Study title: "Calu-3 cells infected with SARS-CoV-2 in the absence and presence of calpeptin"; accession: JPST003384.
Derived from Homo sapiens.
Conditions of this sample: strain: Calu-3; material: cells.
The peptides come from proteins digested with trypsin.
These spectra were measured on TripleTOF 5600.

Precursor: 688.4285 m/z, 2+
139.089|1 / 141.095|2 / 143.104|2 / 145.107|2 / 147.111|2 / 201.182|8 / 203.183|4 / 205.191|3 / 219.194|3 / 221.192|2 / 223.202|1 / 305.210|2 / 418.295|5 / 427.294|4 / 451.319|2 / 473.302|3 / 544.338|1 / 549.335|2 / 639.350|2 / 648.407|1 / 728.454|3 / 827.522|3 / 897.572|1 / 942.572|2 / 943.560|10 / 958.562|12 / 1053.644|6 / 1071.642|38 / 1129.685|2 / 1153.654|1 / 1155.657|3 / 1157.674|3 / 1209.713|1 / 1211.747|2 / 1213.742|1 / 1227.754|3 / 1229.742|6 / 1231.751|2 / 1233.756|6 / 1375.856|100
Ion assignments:
m/z 451.319: y1
m/z 958.562: y6
m/z 418.295: b1
m/z 1375.856: precursor
m/z 305.210: cleaved tag
Likeliest peptide: [iTRAQ8plex]-LADHLAK[iTRAQ8plex] (0.75) or none of these (0.25)